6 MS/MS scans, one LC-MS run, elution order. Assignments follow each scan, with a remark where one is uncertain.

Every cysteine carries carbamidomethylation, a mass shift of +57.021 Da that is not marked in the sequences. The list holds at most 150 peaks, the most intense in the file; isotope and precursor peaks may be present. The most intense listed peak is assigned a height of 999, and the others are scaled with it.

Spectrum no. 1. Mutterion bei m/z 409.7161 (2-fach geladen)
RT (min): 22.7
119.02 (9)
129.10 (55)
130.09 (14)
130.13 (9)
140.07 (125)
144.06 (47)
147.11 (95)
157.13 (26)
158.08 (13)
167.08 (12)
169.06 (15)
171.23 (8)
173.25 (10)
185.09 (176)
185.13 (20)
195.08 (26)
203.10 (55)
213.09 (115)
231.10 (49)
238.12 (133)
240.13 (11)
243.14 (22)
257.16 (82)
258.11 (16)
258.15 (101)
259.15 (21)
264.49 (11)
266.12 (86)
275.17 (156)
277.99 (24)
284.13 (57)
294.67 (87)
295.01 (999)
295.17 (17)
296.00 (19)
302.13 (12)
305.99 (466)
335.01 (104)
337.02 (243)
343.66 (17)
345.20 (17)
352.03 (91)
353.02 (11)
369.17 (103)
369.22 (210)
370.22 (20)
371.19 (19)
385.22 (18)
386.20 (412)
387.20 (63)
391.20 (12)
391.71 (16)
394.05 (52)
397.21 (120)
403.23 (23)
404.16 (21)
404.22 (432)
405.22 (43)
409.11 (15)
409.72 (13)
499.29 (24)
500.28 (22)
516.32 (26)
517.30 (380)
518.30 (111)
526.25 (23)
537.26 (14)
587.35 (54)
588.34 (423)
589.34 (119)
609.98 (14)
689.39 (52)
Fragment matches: y1 (147.11); y2 (275.17); y3 (404.22); y4 (517.30); y5 (588.34); y5++ (294.67); y6 (689.39); y6++ (345.20); b2 (231.10); b3 (302.13); y1-H2O (129.10); y1-NH3 (130.09); y2-H2O (257.16); y2-NH3 (258.15); y3-H2O (386.20); y4-NH3 (500.28); b2-H2O (213.09); b3-H2O (284.13); b4-H2O (397.21); b5-H2O (526.25); a2 (203.10); p++ (409.72); y2-NH3 isotope (259.15); y5++ isotope (295.17); y3 isotope (405.22); y4 isotope (518.30); y5 isotope (589.34)
Best match: ETALQ(+0.98)QK
Confidence in the match: near certain
Precursor error: -0.6 ppm

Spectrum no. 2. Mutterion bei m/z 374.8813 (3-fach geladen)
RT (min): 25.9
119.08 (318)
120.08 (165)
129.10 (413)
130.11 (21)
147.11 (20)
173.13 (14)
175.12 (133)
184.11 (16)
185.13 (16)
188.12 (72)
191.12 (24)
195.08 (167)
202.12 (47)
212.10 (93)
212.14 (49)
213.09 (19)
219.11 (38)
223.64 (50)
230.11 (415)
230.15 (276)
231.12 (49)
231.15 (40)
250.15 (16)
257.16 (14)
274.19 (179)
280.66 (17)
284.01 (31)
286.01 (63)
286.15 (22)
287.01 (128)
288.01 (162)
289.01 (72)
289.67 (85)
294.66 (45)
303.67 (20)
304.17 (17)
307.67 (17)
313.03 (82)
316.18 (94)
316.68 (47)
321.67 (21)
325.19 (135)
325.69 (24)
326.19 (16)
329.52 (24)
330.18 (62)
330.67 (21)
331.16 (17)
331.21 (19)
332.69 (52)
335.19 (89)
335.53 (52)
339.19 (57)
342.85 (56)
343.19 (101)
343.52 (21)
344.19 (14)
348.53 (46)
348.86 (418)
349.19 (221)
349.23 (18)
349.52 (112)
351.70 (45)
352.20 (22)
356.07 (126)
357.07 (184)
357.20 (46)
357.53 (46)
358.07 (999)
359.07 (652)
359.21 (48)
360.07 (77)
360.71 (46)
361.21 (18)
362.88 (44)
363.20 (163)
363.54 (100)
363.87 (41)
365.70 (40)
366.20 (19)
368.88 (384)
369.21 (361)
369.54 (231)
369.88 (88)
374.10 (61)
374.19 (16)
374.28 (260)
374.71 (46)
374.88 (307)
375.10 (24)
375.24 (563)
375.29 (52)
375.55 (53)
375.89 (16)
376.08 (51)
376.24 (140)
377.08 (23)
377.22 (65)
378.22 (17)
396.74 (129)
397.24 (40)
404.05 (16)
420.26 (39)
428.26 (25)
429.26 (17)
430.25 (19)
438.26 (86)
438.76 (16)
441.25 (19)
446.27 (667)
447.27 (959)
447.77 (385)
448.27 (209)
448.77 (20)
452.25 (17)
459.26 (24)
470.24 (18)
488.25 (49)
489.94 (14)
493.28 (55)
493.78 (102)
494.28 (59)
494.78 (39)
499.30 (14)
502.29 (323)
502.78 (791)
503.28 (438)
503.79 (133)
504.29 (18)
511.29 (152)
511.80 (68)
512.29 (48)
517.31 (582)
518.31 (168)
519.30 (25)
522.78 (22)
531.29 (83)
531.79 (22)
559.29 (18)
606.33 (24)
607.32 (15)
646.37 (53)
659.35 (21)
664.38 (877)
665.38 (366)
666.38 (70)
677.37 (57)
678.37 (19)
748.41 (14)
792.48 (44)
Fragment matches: y1 (175.12); y2 (274.19); y3++ (188.12); y4 (446.27); y4++ (223.64); y5 (517.31); y6 (664.38); y6++ (332.69); y7 (792.48); y7++ (396.74); y8++ (447.27); y9++ (511.29); b2 (230.11); b3 (331.16); b4 (459.26); b5 (606.33); b5++ (303.67); b6 (677.37); b6++ (339.19); b7 (748.41); y2-NH3 (257.16); y4-H2O (428.26); y5-H2O (499.30); y5-H2O++ (250.15); y6-H2O (646.37); y8-H2O++ (438.26); y9-H2O++ (502.29); y9-NH3++ (502.78); b2-H2O (212.10); b2-NH3 (213.09); b4-H2O (441.25); b5-H2O++ (294.66); b6-H2O (659.35); b6-H2O++ (330.18); b6-NH3++ (330.67); b7-H2O++ (365.70); b7-NH3++ (366.20); a2 (202.12); p-H2O+++ (368.88); p+++ (374.88); int FA-CO (191.12); int TK-H2O (212.14); int FA (219.11); int TK (230.15); int TKF-H2O (359.21); int TKF (377.22); Imm-F (120.08); b2 isotope (231.12); int TK isotope (231.15); int TKF isotope (378.22); y7++ isotope (397.24); y8-H2O++ isotope (438.76); y8++ isotope (447.77); y8++ 2nd isotope (448.27); y8++ 3rd isotope (448.77); y9-NH3++ isotope (503.28); y9-NH3++ 2nd isotope (503.79); y9-NH3++ 3rd isotope (504.29); y9++ isotope (511.80); y5 isotope (518.31); y6 isotope (665.38); y6 2nd isotope (666.38); b6 isotope (678.37)
Best match: TQTKFAATVR
Confidence in the match: near certain
Precursor error: +2.5 ppm

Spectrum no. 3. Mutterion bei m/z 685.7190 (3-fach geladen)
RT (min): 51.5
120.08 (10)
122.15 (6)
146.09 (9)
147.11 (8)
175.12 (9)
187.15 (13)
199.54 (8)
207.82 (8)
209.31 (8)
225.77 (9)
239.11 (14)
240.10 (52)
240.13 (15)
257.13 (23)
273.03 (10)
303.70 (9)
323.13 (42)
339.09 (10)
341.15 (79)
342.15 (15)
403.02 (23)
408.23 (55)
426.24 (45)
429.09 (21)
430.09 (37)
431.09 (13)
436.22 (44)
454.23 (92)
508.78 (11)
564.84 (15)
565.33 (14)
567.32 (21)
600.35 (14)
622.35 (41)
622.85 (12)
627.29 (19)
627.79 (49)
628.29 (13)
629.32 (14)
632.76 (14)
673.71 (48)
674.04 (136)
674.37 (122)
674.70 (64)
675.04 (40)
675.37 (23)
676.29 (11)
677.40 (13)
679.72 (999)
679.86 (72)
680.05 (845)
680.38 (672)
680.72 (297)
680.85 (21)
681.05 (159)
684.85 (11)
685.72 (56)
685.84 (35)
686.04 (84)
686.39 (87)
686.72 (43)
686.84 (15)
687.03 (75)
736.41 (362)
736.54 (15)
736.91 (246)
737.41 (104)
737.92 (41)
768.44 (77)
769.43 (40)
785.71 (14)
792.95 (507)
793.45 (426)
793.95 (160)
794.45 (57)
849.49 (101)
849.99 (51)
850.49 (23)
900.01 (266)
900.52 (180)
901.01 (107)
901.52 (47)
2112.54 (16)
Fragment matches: y1 (175.12); y8++ (564.84); y9++ (622.35); y10++ (679.86); y11++ (736.41); y12++ (792.95); y13++ (849.49); y14++ (900.01); y14+++ (600.35); b2 (257.13); b2-H2O (239.11); b2-NH3 (240.10); b3-NH3 (341.15); b4-NH3 (454.23); b5-NH3 (567.32); p-H2O+++ (679.72); p+++ (685.72); b3-NH3 isotope (342.15); y8++ isotope (565.33); y9++ isotope (622.85); p-H2O+++ isotope (680.05); p-H2O+++ 2nd isotope (680.38); p-H2O+++ 3rd isotope (680.72); y11++ isotope (736.91); y11++ 2nd isotope (737.41); y11++ 3rd isotope (737.92); y12++ isotope (793.45); y12++ 2nd isotope (793.95); y12++ 3rd isotope (794.45); y13++ isotope (849.99); y13++ 2nd isotope (850.49); y14++ isotope (900.52); y14++ 2nd isotope (901.01); y14++ 3rd isotope (901.52)
Best match: QQTIILDDELIQWKRR
Confidence in the match: very likely
Precursor error: +3.8 ppm

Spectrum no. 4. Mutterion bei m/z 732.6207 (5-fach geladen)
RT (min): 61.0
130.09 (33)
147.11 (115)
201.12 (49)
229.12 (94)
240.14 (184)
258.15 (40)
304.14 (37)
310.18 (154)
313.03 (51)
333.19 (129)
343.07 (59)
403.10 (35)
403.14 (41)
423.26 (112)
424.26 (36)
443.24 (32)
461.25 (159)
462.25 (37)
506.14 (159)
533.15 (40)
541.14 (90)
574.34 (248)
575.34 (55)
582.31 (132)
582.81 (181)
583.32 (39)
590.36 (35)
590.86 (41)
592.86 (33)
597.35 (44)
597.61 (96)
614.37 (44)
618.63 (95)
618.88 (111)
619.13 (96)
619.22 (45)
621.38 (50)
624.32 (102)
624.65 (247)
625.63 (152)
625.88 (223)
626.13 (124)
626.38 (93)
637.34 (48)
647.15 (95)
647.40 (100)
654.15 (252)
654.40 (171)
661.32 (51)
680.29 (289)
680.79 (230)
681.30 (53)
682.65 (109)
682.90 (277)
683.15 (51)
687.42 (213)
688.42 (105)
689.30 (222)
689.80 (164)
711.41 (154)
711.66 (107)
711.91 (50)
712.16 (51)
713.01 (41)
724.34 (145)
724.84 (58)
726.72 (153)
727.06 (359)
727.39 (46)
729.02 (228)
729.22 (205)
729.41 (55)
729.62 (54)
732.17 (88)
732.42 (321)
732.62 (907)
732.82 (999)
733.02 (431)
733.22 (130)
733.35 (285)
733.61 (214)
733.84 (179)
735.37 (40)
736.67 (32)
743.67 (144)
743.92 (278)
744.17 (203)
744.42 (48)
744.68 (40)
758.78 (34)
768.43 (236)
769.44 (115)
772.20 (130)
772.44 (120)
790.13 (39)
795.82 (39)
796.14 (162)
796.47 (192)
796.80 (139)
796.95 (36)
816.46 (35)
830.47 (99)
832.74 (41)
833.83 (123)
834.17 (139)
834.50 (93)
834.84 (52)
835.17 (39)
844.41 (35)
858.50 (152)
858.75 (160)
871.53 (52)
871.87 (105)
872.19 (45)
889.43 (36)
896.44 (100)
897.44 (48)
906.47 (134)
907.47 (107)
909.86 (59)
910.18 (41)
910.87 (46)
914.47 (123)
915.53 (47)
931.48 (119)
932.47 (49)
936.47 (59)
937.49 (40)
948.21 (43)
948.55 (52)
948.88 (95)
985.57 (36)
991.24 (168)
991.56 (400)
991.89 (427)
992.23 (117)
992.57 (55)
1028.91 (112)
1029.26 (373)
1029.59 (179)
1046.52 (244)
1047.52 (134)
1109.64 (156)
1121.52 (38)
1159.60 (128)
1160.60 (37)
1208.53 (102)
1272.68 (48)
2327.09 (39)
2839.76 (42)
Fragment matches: y1 (147.11); y2 (333.19); y3 (461.25); y4 (574.34); y5 (687.42); y6 (816.46); y7 (931.48); y8 (1046.52); y9 (1159.60); y10 (1272.68); y12++ (743.92); b2 (229.12); b10++ (582.81); b20+++ (796.14); b21+++ (833.83); b22+++ (871.53); b23+++ (909.86); b24+++ (948.21); b25+++ (991.24); b26+++ (1028.91); y1-NH3 (130.09); y3-H2O (443.24); y7-NH3 (914.47); a2 (201.12); p-NH3^5 (729.02); p^5 (732.42); y3 isotope (462.25); y4 isotope (575.34); b10++ isotope (583.32); y5 isotope (688.42); p^5 isotope (732.62); p^5 2nd isotope (732.82); y12++ isotope (744.42); b20+++ isotope (796.47); b20+++ 2nd isotope (796.80); b21+++ isotope (834.17); b21+++ 2nd isotope (834.50); b21+++ 3rd isotope (834.84); b22+++ isotope (871.87); b24+++ isotope (948.55); b24+++ 2nd isotope (948.88); y8 isotope (1047.52); y9 isotope (1160.60)
Best match: VELAEKHQKTLQLLRKQQTIILDDELIQWK with an M+1 precursor
Confidence in the match: likely
Lower-ranked matches: VELAEKHQ(+0.98)KTLQLLRKQQTIILDDELIQWK, long shot

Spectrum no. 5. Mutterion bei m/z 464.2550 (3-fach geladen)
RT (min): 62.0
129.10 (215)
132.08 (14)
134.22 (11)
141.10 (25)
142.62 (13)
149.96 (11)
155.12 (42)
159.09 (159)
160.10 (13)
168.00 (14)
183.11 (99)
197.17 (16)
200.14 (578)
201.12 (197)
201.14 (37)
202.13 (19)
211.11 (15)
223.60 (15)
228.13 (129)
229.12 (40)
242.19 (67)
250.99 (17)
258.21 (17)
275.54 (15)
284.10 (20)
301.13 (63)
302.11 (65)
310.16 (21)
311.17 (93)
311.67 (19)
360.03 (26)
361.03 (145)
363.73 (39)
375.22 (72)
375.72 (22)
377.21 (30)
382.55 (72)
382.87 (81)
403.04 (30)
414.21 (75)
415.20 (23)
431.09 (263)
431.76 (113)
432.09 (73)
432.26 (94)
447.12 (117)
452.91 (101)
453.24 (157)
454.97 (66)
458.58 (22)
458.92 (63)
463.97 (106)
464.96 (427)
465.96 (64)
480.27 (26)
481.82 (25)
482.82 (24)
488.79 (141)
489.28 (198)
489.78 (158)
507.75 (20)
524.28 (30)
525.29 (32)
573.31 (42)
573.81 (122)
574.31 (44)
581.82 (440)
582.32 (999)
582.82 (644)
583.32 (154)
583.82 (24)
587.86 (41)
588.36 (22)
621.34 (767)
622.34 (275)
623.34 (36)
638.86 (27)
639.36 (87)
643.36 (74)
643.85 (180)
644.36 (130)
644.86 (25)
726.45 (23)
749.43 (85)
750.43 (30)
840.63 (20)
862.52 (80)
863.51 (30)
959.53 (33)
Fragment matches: y3 (377.21); y4 (524.28); y5 (621.34); y5++ (311.17); y6 (749.43); y6++ (375.22); y7 (862.52); y7++ (431.76); y8++ (489.28); y9++ (582.32); y10++ (638.86); b2 (228.13); b3 (414.21); y8-H2O (959.53); y8-H2O++ (480.27); y9-H2O++ (573.31); b2-NH3 (211.11); a2 (200.14); p-NH3+++ (458.58); int N(+0.98)L-CO (201.12); int N(+0.98)L (229.12); int LK (242.19); int WN(+0.98) (302.11); Imm-W (159.09); Imm-W isotope (160.10); a2 isotope (201.14); int N(+0.98)L-CO isotope (202.13); y5++ isotope (311.67); y6++ isotope (375.72); y7++ isotope (432.26); y8++ isotope (489.78); y9++ isotope (582.82); y9++ 2nd isotope (583.32); y9++ 3rd isotope (583.82); y5 isotope (622.34); y5 2nd isotope (623.34)
Best match: NLWN(+0.98)LKPFTTR
Confidence in the match: very likely
Lower-ranked matches: N(+0.98)LWNLKPFTTR, long shot
Too few site-determining ions to place the modification firmly.
Precursor error: +1.9 ppm
From protein: Signal transducer and activator of transcription 5A (STAT5A, P42229)
Organism: Homo sapiens

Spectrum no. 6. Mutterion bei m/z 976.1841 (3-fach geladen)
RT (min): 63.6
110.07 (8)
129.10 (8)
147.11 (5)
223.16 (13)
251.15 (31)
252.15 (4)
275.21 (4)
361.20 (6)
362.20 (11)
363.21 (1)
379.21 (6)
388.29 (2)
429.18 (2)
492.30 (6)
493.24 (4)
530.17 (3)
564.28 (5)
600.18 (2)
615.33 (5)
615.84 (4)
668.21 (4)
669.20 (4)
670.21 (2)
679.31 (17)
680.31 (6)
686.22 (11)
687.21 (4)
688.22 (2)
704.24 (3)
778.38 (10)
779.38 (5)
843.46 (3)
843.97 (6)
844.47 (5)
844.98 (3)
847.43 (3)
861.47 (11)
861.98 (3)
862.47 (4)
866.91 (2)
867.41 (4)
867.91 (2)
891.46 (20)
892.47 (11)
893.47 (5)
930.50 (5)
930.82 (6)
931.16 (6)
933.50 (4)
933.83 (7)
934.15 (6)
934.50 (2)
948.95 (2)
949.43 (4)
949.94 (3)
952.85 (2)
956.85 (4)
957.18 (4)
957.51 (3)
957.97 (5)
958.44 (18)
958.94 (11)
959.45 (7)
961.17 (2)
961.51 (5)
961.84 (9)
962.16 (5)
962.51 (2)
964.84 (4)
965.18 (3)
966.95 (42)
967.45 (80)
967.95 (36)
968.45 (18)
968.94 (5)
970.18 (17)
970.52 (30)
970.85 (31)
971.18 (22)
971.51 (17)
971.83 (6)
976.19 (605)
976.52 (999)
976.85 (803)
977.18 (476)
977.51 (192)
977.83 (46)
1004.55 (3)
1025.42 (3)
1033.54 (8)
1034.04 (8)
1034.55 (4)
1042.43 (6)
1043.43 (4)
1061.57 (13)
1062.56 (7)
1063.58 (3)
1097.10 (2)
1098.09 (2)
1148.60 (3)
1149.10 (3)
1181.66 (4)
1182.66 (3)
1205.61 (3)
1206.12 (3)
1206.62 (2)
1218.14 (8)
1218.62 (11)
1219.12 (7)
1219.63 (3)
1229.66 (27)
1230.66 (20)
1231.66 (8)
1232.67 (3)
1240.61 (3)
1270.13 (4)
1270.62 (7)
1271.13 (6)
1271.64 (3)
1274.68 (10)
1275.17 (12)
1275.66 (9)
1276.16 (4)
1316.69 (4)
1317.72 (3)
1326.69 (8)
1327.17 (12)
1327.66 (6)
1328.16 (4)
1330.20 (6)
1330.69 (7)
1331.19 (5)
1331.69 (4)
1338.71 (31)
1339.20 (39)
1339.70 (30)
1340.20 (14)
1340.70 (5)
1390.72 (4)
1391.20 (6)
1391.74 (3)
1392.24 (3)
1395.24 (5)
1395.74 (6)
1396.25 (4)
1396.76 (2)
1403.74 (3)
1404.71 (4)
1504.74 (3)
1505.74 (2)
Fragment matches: y1 (147.11); y2 (275.21); y3 (388.29); y7 (861.47); y10 (1205.61); y14++ (843.97); y18++ (1097.10); y20++ (1218.14); y21++ (1274.68); y22++ (1338.71); y23++ (1395.24); y23+++ (930.50); b2 (251.15); b3 (379.21); b4 (492.30); b10 (1240.61); b17++ (1033.54); b19++ (1148.60); b21++ (1270.13); b22++ (1326.69); b23++ (1390.72); y1-H2O (129.10); y7-H2O (843.46); y22-NH3++ (1330.20); b3-H2O (361.20); a2 (223.16); p-H2O+++ (970.18); p+++ (976.19); Imm-H (110.07); b2 isotope (252.15); y14++ isotope (844.47); y7 isotope (862.47); p-H2O+++ isotope (970.52); p-H2O+++ 2nd isotope (970.85); p-H2O+++ 3rd isotope (971.18); p+++ isotope (976.52); p+++ 2nd isotope (976.85); p+++ 3rd isotope (977.18); b17++ isotope (1034.04); b17++ 2nd isotope (1034.55); b19++ isotope (1149.10); y10 isotope (1206.62); y22++ isotope (1339.20); y22++ 2nd isotope (1339.70); y22++ 3rd isotope (1340.20); y23++ isotope (1395.74); y23++ 2nd isotope (1396.25); y23++ 3rd isotope (1396.76)
Best match: HLQINQTFEELRLVTQDTENELKK
Confidence in the match: near certain
Precursor error: +3.7 ppm

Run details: The sample was sourced from Homo sapiens. Proteins were digested with trypsin. Dissociation method: HCD.